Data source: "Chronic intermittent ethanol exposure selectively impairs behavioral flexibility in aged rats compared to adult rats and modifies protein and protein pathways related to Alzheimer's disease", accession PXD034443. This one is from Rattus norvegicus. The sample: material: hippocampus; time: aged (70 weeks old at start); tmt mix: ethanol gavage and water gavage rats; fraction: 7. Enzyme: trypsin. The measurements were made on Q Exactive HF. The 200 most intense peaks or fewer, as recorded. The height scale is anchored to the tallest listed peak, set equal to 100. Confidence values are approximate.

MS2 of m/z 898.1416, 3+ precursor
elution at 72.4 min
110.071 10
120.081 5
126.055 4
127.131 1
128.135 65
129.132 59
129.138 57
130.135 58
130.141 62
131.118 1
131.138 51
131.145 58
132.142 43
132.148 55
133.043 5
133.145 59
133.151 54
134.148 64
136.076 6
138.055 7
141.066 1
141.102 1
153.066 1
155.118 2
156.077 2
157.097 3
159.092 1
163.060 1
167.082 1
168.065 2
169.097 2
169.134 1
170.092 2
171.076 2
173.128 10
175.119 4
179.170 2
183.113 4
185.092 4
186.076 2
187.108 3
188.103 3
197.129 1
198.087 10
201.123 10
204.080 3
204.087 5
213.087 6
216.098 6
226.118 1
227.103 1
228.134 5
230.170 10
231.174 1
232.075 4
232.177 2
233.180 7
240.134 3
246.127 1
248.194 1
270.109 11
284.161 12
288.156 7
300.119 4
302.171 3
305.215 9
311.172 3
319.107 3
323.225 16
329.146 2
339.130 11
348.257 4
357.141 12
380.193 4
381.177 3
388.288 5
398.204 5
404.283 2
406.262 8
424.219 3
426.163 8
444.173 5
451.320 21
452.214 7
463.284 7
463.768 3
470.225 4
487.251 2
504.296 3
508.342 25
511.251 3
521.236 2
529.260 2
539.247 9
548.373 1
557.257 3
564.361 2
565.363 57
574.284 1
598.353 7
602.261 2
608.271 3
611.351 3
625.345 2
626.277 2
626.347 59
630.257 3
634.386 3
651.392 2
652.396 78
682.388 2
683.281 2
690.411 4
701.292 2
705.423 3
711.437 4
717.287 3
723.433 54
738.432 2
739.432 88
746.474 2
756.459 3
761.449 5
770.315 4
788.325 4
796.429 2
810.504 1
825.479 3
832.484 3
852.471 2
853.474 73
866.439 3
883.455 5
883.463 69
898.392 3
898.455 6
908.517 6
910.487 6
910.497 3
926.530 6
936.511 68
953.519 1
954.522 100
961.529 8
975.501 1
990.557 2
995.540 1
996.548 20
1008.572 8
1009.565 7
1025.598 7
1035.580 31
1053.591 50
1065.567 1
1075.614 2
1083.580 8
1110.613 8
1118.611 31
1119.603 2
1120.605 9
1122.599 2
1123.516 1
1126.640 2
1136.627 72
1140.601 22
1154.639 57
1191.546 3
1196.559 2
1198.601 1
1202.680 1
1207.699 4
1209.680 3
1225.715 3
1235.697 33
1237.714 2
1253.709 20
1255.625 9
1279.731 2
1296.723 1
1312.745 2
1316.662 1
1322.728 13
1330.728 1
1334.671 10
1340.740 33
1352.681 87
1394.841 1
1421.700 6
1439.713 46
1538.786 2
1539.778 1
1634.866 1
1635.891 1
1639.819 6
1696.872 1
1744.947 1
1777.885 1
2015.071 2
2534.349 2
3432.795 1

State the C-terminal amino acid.
Lysine (K)

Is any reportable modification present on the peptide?
Yes, it is modified: a TMTpro tag on the N-terminus, carbamidomethylation on C16 and a TMTpro tag on K21.

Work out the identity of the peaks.
451.320 y(1)
508.342 y(2)
565.363 y(3)
652.396 y(4)
723.433 y(5)
883.463 y(6)
996.548 y(7)
1083.580 y(8)
1140.601 y(9)
1255.625 y(10)
1352.681 y(11)
1439.713 y(12)
1538.786 y(13)
1639.819 y(14)
406.262 b(1)
463.284 b(2)
626.347 b(3)
739.432 b(4)
853.474 b(5)
954.522 b(6)
1053.591 b(7)
1154.639 b(8)
1253.709 b(9)
1340.740 b(10)
1696.872 b(14)
634.386 y(4)-H2O
705.423 y(5)-H2O
866.439 y(6)-NH3
1065.567 y(8)-H2O
1122.599 y(9)-H2O
1334.671 y(11)-H2O
1421.700 y(12)-H2O
936.511 b(6)-H2O
1035.580 b(7)-H2O
1136.627 b(8)-H2O
1235.697 b(9)-H2O
1322.728 b(10)-H2O
598.353 a(3)
711.437 a(4)
825.479 a(5)
926.530 a(6)
1025.598 a(7)
1126.640 a(8)
1225.715 a(9)
1312.745 a(10)
157.097 internal SP-CO
167.082 internal SP-H2O
169.097 internal VS-H2O
173.128 internal TV-CO
183.113 internal TV-H2O
185.092 internal SP
187.108 internal VS
188.103 internal NT-CO
198.087 internal NT-H2O
201.123 internal TV
204.080 internal C(cam)A-CO
213.087 internal PD
216.098 internal NT
228.134 internal LN
232.075 internal C(cam)A
270.109 internal PDG
284.161 internal VSP
288.156 internal TVS
300.119 internal SPD
302.171 internal TVT
319.107 internal C(cam)AS
357.141 internal SPDG
470.225 internal PDGSL
630.257 internal PDGSLC(cam)
133.043 immonium C(cam)
136.076 immonium Y
305.215 cleaved tag
127.131 reporter
128.135 reporter
129.132 reporter
129.138 reporter
130.135 reporter
130.141 reporter
131.138 reporter
131.145 reporter
132.142 reporter
132.148 reporter
133.145 reporter
133.151 reporter
134.148 reporter
1539.778 y(13) isotope

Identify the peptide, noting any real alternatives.
(tmtpro)-TGYLNTVTVSPDGSLC(cam)ASGGK(tmtpro)
Match confidence: 99%
Close rivals: none in contention

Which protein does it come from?
Small ribosomal subunit protein RACK1 (Rack1, P63245), residues 192 to 212 (shared; other genes: 1).

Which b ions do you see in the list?
b1, b2, b3, b4, b5, b6, b7, b8, b9, b10 and b14.